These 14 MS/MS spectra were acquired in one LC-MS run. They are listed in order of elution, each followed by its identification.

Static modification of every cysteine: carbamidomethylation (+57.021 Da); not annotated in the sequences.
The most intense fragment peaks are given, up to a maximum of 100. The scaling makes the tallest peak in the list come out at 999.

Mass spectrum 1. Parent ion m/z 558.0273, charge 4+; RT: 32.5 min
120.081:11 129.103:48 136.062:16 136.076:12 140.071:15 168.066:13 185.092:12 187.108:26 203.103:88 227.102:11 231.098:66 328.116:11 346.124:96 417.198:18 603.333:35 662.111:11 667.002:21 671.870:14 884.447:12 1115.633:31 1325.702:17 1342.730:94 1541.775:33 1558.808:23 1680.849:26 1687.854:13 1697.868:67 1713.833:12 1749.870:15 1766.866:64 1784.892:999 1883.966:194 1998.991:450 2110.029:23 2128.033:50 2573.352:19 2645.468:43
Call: TEDVPETDARVVGGAEARRNS, probability 90%
Formula: C89H149N31O36 | Calculated mass: 2228.0782 Da | Protein: Chymotrypsin-like elastase family member 1 (Cela1, Q91X79)
Peak identities: 203.103 = a2; 227.102 = internal-PE; 231.098 = b2; 328.116 = b3-H2O; 346.124 = b3; 603.333 = y5; 667.002 = y19³⁺; 671.870 = y13²⁺; 884.447 = y17-NH3²⁺; 1325.702 = y13-NH3; 1342.730 = y13; 1541.775 = y15-NH3; 1558.808 = y15; 1687.854 = y16; 1784.892 = y17; 1883.966 = y18; 1998.991 = y19; 2110.029 = y20-H2O; 2128.033 = y20

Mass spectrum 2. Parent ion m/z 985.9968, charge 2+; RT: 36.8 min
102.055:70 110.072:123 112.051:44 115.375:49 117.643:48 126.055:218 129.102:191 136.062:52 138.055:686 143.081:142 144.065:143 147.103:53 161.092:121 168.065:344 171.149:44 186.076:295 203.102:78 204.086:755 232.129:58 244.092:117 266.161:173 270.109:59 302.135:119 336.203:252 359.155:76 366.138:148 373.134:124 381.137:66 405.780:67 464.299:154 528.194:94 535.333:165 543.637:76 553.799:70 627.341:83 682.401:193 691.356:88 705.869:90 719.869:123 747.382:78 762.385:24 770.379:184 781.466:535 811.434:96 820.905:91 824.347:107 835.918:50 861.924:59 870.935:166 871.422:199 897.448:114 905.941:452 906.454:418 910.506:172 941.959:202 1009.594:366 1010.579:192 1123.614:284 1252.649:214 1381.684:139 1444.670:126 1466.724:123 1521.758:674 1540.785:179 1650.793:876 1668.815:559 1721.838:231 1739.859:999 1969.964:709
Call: VVHKAFVEVNEEGTEAAAA, probability 99%
Formula: C86H135N23O30 | Calculated mass: 1969.9745 Da
Peak identities: 102.055 = imm E; 110.072 = imm H; 143.081 = y2-H2O; 161.092 = y2; 171.149 = a2; 232.129 = y3; 244.092 = internal-NE; 266.161 = internal-HK; 302.135 = internal-TEA; 336.203 = b3; 359.155 = internal-GTEA; 373.134 = internal-NEE; 464.299 = b4; 535.333 = b5; 553.799 = b10-NH3²⁺; 682.401 = b6; 691.356 = b12²⁺; 719.869 = b13²⁺; 770.379 = b14²⁺; 781.466 = b7; 861.924 = b16-NH3²⁺; 897.448 = b17-NH3²⁺; 905.941 = b17²⁺; 910.506 = b8; 1009.594 = b9; 1123.614 = b10; 1252.649 = b11; 1381.684 = b12; 1521.758 = b14-H2O; 1650.793 = b15-H2O; 1668.815 = b15; 1721.838 = b16-H2O; 1739.859 = b16

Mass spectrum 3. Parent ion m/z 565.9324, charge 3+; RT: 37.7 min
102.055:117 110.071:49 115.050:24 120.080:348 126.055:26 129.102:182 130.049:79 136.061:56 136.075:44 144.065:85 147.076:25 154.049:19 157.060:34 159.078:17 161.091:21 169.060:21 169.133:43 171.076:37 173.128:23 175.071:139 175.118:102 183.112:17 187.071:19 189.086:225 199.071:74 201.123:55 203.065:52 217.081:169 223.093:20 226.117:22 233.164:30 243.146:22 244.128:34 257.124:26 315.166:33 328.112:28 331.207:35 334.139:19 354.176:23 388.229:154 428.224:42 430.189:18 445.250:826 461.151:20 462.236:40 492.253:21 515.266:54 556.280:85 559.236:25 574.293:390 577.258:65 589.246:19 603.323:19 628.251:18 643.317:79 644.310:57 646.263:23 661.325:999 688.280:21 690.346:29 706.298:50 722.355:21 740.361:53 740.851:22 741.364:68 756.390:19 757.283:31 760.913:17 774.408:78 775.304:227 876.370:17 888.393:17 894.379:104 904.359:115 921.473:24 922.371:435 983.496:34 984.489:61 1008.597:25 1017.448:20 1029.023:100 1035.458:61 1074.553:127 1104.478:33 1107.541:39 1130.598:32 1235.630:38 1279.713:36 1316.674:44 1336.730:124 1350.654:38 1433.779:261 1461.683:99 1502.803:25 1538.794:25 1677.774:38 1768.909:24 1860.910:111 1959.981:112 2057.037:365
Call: DTEDKGEFLSEGGGVR, probability 99%
Formula: C70H110N20O29 | Calculated mass: 1694.7748 Da | Protein: Fibrinogen alpha chain (Fga, E9PV24)
Peak identities: 102.055 = imm E; 115.050 = internal-GG; 120.080 = imm F; 169.060 = internal-GE-H2O; 173.128 = internal-LS-CO; 175.118 = y1; 183.112 = internal-LS-H2O; 187.071 = internal-GE; 189.086 = a2; 199.071 = b2-H2O; 201.123 = internal-LS; 217.081 = b2; 244.128 = internal-DK; 315.166 = internal-KGE; 328.112 = b3-H2O; 331.207 = y3; 334.139 = internal-GEF; 388.229 = y4; 428.224 = y5-NH3; 430.189 = internal-EDKG; 445.250 = y5; 461.151 = b4; 462.236 = internal-KGEF; 556.280 = y6-H2O; 574.293 = y6; 589.246 = b5; 628.251 = b6-H2O; 643.317 = y7-H2O; 646.263 = b6; 661.325 = y7; 740.361 = y14²⁺; 756.390 = y8-H2O; 774.408 = y8; 775.304 = b7; 894.379 = a8; 904.359 = b8-H2O; 921.473 = y9; 922.371 = b8; 1017.448 = b9-H2O; 1035.458 = b9; 1104.478 = b10-H2O; 1107.541 = y11; 1235.630 = y12; 1350.654 = y13; 1461.683 = y14-H2O

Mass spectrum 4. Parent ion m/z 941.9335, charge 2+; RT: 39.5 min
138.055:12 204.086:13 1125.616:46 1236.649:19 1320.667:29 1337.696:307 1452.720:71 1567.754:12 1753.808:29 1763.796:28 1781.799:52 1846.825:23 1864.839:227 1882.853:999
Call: EGEDDPDRSMKLSFRT, probability 90%
Formula: C77H123N23O30S | Calculated mass: 1881.8527 Da | Protein: Chromogranin-A (Chga, P26339)
Peak identities: 1125.616 = y9; 1320.667 = y11-NH3; 1337.696 = y11; 1452.720 = y12; 1567.754 = y13; 1753.808 = y15; 1763.796 = b15; 1882.853 = parent

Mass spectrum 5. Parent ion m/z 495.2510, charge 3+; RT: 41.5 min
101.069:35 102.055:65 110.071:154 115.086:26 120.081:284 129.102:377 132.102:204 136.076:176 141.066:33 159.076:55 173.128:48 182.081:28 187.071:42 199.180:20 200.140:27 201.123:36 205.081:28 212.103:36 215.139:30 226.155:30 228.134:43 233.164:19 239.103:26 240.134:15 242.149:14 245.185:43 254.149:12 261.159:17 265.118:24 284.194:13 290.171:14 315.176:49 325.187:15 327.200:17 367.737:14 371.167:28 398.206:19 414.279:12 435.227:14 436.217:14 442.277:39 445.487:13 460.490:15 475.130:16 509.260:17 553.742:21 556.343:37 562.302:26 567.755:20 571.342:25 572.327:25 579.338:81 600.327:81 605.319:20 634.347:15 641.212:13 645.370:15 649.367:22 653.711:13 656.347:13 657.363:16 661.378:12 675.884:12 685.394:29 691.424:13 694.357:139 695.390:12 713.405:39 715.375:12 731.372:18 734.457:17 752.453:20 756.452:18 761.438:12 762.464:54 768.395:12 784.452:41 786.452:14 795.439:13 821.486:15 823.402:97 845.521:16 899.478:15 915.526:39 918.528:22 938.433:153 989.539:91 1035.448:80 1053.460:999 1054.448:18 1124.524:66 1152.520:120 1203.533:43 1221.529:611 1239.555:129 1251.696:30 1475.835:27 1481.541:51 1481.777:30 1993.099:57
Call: RVSVHDEDDVSLI, probability 99%
Formula: C62H102N18O24 | Calculated mass: 1482.7314 Da | Protein: Carboxypeptidase B (Cpb1, B2RS76)
Peak identities: 102.055 = imm E; 110.071 = imm H; 120.081 = b2-NH3²⁺; 132.102 = y1; 173.128 = internal-SL-CO; 201.123 = internal-SL; 245.185 = y2; 290.171 = b5²⁺; 414.279 = a4; 442.277 = b4; 475.130 = internal-DEDD; 562.302 = b5-NH3; 567.755 = b10-H2O²⁺; 579.338 = b5; 694.357 = b6; 823.402 = b7; 938.433 = b8; 1035.448 = b9-H2O; 1053.460 = b9; 1152.520 = b10; 1221.529 = b11-H2O; 1239.555 = b11

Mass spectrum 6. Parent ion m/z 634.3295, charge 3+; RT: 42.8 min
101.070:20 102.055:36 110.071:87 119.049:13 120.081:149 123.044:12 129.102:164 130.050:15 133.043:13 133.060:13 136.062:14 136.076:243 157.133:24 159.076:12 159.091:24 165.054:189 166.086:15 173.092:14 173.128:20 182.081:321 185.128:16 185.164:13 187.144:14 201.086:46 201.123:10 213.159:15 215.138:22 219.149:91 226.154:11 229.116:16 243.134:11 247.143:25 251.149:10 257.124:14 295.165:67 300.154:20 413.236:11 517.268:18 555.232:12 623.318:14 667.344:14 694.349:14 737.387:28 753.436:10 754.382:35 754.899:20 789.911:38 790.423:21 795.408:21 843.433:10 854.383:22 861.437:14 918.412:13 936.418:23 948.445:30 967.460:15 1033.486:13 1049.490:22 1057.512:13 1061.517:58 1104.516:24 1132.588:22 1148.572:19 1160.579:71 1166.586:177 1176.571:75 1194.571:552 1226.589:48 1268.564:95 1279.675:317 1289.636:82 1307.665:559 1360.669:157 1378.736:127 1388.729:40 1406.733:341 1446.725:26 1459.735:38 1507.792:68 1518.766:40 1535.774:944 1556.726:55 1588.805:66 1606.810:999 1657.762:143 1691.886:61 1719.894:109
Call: FVKQHLCGSHLVEALY, probability 99%
Formula: C87H133N23O23S | Calculated mass: 1899.9665 Da | Protein: Insulin-2 (Ins2, P01326)
Peak identities: 101.070 = imm Q; 102.055 = imm E; 110.071 = imm H; 120.081 = imm F; 133.043 = imm C(cam); 136.076 = imm Y; 157.133 = internal-AL-CO; 173.092 = internal-EA-CO; 182.081 = y1; 185.128 = internal-AL; 185.164 = internal-LV-CO; 201.086 = internal-EA; 201.123 = internal-VE-CO; 213.159 = internal-LV; 219.149 = a2; 229.116 = internal-VE; 247.143 = b2; 251.149 = internal-HL; 295.165 = y2; 300.154 = internal-VEA; 413.236 = internal-LVEA; 753.436 = b6; 1057.512 = b9; 1166.586 = a10; 1176.571 = b10-H2O; 1194.571 = b10; 1279.675 = a11; 1307.665 = b11; 1378.736 = a12; 1388.729 = b12-H2O; 1406.733 = b12; 1535.774 = b13; 1588.805 = b14-H2O; 1606.810 = b14; 1719.894 = b15

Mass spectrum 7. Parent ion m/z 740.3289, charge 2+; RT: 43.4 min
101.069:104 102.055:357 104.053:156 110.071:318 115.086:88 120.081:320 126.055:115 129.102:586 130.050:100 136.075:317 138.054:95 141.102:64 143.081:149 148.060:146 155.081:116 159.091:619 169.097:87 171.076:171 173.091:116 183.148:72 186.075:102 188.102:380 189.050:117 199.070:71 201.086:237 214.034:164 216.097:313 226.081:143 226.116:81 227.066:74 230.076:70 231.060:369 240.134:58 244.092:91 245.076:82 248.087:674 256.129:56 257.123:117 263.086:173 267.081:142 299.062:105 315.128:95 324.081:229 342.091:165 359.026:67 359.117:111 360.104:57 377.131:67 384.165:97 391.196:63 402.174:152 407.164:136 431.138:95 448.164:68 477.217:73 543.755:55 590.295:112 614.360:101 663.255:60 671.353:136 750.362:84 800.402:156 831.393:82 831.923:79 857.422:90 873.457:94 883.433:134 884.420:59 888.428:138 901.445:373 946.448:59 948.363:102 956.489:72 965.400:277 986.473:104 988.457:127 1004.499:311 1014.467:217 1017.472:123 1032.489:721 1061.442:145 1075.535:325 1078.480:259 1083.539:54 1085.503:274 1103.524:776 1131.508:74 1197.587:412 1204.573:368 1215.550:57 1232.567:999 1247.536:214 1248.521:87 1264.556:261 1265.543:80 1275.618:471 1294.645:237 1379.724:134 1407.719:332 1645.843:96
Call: NTWIRETMAEND, probability 99%
Formula: C61H94N18O23S | Calculated mass: 1478.6460 Da | Protein: Kallikrein-1 (Klk1, P15947)
Peak identities: 102.055 = imm E; 104.053 = imm M; 159.091 = imm W; 173.091 = internal-AE-CO; 188.102 = a2; 199.070 = b2-NH3; 201.086 = internal-AE; 216.097 = b2; 226.081 = internal-EN-H2O; 230.076 = y2-H2O; 231.060 = y2-NH3; 244.092 = internal-EN; 248.087 = y2; 315.128 = internal-AEN; 359.117 = y3-H2O; 360.104 = y3-NH3; 377.131 = y3; 384.165 = b3-H2O; 402.174 = b3; 431.138 = y4-NH3; 448.164 = y4; 543.755 = b9-NH3²⁺; 671.353 = b5; 800.402 = b6; 873.457 = a7; 883.433 = b7-H2O; 884.420 = b7-NH3; 901.445 = b7; 948.363 = y8-NH3; 965.400 = y8; 1004.499 = a8; 1032.489 = b8; 1061.442 = y9-NH3; 1075.535 = a9; 1078.480 = y9; 1103.524 = b9; 1204.573 = a10; 1215.550 = b10-NH3; 1232.567 = b10; 1247.536 = y10-NH3; 1264.556 = y10

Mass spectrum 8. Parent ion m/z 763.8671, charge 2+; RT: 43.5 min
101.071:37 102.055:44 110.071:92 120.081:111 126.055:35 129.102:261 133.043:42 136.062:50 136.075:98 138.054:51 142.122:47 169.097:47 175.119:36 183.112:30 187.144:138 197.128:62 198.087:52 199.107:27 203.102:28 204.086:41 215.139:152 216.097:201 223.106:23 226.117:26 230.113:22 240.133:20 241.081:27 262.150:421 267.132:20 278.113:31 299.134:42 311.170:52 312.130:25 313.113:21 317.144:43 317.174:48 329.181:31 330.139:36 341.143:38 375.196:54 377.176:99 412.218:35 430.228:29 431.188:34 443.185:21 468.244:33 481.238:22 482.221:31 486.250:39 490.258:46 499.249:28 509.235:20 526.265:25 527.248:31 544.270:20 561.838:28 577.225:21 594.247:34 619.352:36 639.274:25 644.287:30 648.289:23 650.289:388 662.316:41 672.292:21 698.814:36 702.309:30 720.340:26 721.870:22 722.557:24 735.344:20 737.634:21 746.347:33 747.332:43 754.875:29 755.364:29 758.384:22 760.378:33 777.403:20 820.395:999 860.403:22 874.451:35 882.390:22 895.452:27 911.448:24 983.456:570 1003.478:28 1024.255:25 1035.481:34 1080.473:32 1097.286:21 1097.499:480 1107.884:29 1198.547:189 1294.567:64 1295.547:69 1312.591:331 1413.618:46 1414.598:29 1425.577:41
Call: ITNTNYGICLDSR, probability 99%
Formula: C63H103N19O23S | Calculated mass: 1525.7195 Da | Protein: Colipase (Clps, Q9CQC2)
Peak identities: 133.043 = imm C(cam); 136.075 = imm Y; 175.119 = y1; 187.144 = a2; 197.128 = b2-H2O; 198.087 = internal-TN-H2O; 215.139 = b2; 216.097 = internal-TN; 262.150 = y2; 278.113 = internal-NY; 299.134 = internal-TNT-H2O; 311.170 = b3-H2O; 312.130 = internal-NTN-H2O; 317.144 = internal-TNT; 329.181 = b3; 330.139 = internal-NTN; 377.176 = y3; 412.218 = b4-H2O; 430.228 = b4; 431.188 = internal-TNTN; 490.258 = y4; 526.265 = b5-H2O; 527.248 = b5-NH3; 544.270 = b5; 648.289 = y11-NH3²⁺; 650.289 = y5; 698.814 = y12-NH3²⁺; 746.347 = b7-H2O; 747.332 = b7-NH3; 820.395 = y7; 860.403 = b8-NH3; 983.456 = y8; 1080.473 = y9-NH3; 1097.499 = y9; 1198.547 = y10; 1294.567 = y11-H2O; 1312.591 = y11

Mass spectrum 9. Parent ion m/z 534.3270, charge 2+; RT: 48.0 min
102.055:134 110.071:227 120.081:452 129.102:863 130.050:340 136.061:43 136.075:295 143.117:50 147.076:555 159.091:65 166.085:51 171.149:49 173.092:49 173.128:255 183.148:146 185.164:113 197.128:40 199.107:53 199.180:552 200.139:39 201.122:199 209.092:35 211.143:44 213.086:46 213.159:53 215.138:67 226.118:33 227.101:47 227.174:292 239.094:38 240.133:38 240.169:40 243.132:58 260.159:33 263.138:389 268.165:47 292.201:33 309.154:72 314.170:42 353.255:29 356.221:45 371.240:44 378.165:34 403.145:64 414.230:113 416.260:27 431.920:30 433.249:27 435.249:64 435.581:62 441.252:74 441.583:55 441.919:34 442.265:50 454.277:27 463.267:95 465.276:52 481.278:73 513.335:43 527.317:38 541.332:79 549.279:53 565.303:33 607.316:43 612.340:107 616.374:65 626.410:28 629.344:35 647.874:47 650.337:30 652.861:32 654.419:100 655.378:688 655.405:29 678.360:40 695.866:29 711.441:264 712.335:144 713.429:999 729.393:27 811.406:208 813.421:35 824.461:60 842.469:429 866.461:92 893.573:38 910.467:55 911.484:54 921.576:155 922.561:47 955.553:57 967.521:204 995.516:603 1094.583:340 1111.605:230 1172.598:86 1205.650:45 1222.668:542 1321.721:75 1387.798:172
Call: KVDVVLGPIQ, probability 90%
Formula: C49H86N12O14 | Calculated mass: 1066.6386 Da | Protein: Scavenger receptor cysteine-rich domain-containing protein DMBT1 (Dmbt1, Q60997)
Peak identities: 130.050 = y1-NH3; 147.076 = y1; 211.143 = b2-NH3; 243.132 = y2-NH3; 260.159 = y2; 356.221 = b7²⁺; 414.230 = y4; 442.265 = b4; 513.335 = a5; 527.317 = y5; 541.332 = b5; 654.419 = b6; 711.441 = b7; 921.576 = b9

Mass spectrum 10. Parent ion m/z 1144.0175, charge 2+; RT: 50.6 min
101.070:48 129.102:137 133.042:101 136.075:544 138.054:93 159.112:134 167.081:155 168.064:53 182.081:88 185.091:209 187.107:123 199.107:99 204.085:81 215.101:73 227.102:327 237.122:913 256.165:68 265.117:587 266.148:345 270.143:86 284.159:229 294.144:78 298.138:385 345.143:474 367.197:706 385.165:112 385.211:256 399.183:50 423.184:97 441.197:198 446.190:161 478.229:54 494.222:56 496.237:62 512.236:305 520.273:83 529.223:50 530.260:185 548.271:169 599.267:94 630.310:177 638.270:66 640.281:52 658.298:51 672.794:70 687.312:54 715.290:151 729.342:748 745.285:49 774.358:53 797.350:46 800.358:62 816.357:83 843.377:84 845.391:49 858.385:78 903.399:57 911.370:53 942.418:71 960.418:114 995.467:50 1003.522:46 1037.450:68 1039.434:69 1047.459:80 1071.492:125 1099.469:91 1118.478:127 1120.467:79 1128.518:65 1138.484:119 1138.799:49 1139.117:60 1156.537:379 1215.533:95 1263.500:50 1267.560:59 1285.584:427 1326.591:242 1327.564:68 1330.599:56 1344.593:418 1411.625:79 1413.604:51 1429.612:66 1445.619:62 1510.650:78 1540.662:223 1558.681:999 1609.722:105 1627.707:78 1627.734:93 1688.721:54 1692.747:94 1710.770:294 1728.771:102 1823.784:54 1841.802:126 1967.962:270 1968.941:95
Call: (ac)-ATPEASGSGEKVEGSEPSVTYY, probability 99%
Formula: C98H147N23O40 | Calculated mass: 2286.0176 Da | Protein: Cytochrome b5 type B (Cyb5b, Q9CQX2)
Peak identities: 136.075 = imm Y; 182.081 = y1; 187.107 = a2; 215.101 = b2; 284.159 = a3; 294.144 = b3-H2O; 298.138 = internal-PEA; 345.143 = y2; 399.183 = internal-TPEA; 423.184 = b4-H2O; 441.197 = b4; 446.190 = y3; 494.222 = b5-H2O; 512.236 = b5; 529.223 = internal-PEASGS; 548.271 = internal-PSVTY; 599.267 = b6; 638.270 = b7-H2O; 729.342 = y6; 858.385 = y7; 911.370 = b10-H2O; 1156.537 = b12; 1285.584 = b13; 1411.625 = b15-H2O; 1540.662 = b16-H2O; 1558.681 = b16

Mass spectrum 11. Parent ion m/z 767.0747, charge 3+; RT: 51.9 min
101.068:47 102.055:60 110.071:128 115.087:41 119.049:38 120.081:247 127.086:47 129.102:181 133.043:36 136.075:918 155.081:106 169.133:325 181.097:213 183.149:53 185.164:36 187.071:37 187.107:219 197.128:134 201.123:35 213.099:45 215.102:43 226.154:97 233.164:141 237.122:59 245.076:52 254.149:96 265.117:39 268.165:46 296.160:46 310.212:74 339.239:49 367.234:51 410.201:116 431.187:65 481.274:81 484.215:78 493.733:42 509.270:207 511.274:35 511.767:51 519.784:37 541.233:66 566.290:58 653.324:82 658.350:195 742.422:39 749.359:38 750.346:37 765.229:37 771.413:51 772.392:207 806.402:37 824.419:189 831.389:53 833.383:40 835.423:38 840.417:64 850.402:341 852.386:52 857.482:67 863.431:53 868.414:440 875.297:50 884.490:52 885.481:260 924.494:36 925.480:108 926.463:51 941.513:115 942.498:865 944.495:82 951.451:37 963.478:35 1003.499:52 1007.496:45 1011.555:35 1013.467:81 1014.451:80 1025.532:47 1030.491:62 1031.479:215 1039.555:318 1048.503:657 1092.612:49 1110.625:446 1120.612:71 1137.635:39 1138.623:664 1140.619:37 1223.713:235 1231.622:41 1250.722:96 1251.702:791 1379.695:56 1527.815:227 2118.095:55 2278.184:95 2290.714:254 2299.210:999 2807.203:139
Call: LVRSSNNLGPVLPPTNVGSNTY, probability 90%
Formula: C100H163N29O33 | Calculated mass: 2298.1968 Da | Protein: Islet amyloid polypeptide (Iapp, P12968)
Peak identities: 136.075 = imm Y; 185.164 = a2; 265.117 = y2-H2O; 511.274 = b10-NH3²⁺; 519.784 = b10²⁺; 541.233 = y5; 771.413 = b7; 884.490 = b8; 924.494 = b9-NH3; 941.513 = b9; 1031.479 = y10-H2O; 1120.612 = b11-NH3; 1137.635 = b11; 1250.722 = b12; 2118.095 = b21; 2299.210 = parent

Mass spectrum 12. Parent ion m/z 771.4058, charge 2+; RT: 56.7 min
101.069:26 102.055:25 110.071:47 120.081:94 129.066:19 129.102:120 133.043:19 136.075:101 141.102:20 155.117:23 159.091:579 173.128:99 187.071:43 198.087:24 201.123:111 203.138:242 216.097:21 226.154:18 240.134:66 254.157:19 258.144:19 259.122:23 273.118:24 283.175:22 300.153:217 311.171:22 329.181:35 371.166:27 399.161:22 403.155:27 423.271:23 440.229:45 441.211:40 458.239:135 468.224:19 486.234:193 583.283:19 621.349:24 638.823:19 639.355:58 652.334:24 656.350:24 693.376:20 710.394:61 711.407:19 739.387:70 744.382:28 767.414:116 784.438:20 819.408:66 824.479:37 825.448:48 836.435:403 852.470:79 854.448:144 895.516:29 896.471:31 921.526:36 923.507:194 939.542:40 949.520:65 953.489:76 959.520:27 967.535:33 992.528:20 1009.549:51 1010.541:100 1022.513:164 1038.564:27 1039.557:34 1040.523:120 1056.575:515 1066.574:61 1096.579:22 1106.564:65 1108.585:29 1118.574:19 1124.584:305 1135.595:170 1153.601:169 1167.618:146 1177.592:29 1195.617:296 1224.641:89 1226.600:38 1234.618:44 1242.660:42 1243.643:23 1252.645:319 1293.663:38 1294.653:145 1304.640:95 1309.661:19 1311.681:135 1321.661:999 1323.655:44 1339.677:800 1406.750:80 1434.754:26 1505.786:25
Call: ADLWPRIASNAGSIA, probability 99%
Formula: C68H108N20O21 | Calculated mass: 1540.7998 Da | Protein: Large ribosomal subunit protein uL14 (Rpl23, P62830)
Peak identities: 129.066 = internal-AG; 159.091 = imm W; 173.128 = internal-SI-CO; 187.071 = b2; 198.087 = internal-AGS-H2O; 201.123 = internal-SI; 203.138 = y2; 216.097 = internal-AGS; 240.134 = internal-GSI-H2O; 258.144 = internal-GSI; 273.118 = internal-ASN; 300.153 = b3; 329.181 = y4-H2O; 458.239 = a4; 468.224 = b4-H2O; 486.234 = b4; 583.283 = b5; 639.355 = internal-PRIASN; 739.387 = b6; 824.479 = a7; 852.470 = b7; 895.516 = a8; 923.507 = b8; 959.520 = y10; 992.528 = b9-H2O; 1010.541 = b9; 1038.564 = y11-H2O; 1039.557 = y11-NH3; 1056.575 = y11; 1106.564 = b10-H2O; 1124.584 = b10; 1167.618 = a11; 1195.617 = b11; 1224.641 = y12-H2O; 1234.618 = b12-H2O; 1242.660 = y12; 1252.645 = b12; 1311.681 = a13; 1321.661 = b13-H2O; 1339.677 = b13; 1434.754 = b14-H2O

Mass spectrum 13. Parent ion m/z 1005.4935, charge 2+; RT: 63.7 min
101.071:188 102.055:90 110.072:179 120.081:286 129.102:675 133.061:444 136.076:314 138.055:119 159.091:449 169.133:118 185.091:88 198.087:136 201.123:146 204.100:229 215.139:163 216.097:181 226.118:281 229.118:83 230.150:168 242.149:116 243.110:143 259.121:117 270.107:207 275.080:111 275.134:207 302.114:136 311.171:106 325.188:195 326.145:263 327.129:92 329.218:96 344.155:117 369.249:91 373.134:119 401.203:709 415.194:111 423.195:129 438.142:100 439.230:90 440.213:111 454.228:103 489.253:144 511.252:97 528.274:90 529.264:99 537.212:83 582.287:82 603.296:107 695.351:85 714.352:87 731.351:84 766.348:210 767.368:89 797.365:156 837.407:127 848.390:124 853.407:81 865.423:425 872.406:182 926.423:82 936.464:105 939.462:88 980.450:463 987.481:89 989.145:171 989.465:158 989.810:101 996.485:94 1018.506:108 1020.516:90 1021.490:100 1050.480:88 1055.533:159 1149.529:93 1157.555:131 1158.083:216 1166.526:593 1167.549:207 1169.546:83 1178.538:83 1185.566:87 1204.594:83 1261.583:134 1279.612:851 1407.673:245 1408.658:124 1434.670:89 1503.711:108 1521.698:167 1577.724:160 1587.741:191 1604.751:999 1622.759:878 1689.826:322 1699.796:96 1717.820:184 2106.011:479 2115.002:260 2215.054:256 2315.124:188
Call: TKVCNYVDWIQNTIAAN, probability 99%
Formula: C88H136N24O28S | Calculated mass: 2008.9677 Da
Peak identities: 101.071 = imm Q; 133.061 = y1; 136.076 = imm Y; 159.091 = imm W; 198.087 = internal-NT-H2O; 204.100 = y2; 215.139 = internal-TI; 216.097 = internal-NT; 230.150 = b2; 242.149 = internal-IQ; 243.110 = internal-QN; 275.080 = internal-CN; 275.134 = y3; 302.114 = internal-DW; 326.145 = internal-QNT-H2O; 329.218 = b3; 344.155 = internal-QNT; 415.194 = internal-DWI; 438.142 = internal-CNY; 489.253 = b4; 537.212 = internal-VCNY; 603.296 = b5; 766.348 = b6; 848.390 = b7-NH3; 865.423 = b7; 939.462 = b16²⁺; 980.450 = b8; 996.485 = parent-H2O²⁺; 1166.526 = b9; 1279.612 = b10; 1407.673 = b11; 1503.711 = b12-H2O; 1604.751 = b13-H2O; 1622.759 = b13; 1717.820 = b14-H2O

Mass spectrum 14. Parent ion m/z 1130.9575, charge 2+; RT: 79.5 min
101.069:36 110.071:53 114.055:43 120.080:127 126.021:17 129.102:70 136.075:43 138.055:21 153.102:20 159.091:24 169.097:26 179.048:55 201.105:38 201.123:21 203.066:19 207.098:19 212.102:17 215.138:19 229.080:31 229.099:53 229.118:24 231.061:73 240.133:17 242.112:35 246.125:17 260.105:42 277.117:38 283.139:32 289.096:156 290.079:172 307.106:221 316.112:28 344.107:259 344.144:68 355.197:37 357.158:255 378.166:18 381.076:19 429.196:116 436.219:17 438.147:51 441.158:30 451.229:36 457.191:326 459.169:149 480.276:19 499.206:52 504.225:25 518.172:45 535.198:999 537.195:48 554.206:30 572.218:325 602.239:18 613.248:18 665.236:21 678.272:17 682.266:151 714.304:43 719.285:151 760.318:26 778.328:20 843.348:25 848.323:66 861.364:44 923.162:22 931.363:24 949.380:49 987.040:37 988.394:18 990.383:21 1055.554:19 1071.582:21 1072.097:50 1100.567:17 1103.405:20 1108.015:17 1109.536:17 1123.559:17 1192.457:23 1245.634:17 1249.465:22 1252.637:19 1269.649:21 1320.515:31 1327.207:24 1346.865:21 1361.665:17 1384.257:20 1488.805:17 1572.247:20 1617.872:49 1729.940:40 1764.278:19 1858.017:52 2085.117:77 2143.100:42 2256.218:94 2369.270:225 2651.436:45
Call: (ac)-ADDLDFETGDAGASATFPMQC, probability 99%
Formula: C94H137N23O38S2 | Calculated mass: 2259.8936 Da | Protein: Eukaryotic translation initiation factor 5A-1 (Eif5a, P63242)
Peak identities: 101.069 = imm Q; 114.055 = b1; 120.080 = imm F; 179.048 = y1; 201.105 = internal-PM-CO; 201.123 = internal-DL-CO; 203.066 = internal-DD-CO; 229.080 = b2; 229.099 = internal-PM; 229.118 = internal-DL; 231.061 = internal-DD; 260.105 = internal-MQ; 277.117 = internal-FE; 289.096 = y2-H2O; 290.079 = y2-NH3; 307.106 = y2; 316.112 = a3; 344.107 = b3; 344.144 = internal-DDL; 357.158 = internal-PMQ; 378.166 = internal-FET; 429.196 = a4; 438.147 = y3; 457.191 = b4; 459.169 = internal-DDLD; 504.225 = internal-FPMQ; 518.172 = y4-NH3; 535.198 = y4; 554.206 = b5-H2O; 572.218 = b5; 665.236 = y5-NH3; 682.266 = y5; 719.285 = b6; 848.323 = b7; 931.363 = b8-H2O; 949.380 = b8; 988.394 = b9-H2O; 1103.405 = b10-H2O; 1192.457 = b11; 1320.515 = b13

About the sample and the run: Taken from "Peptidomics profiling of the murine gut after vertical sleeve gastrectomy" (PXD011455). The sample under study is from Mus musculus. Experimental condition: extract: 80% acetonitrile supernatant, HLB solid phase extraction, reduced and alkylated peptides. Enzyme field: none; sample not digested. For these measurements the instrument was Q Exactive.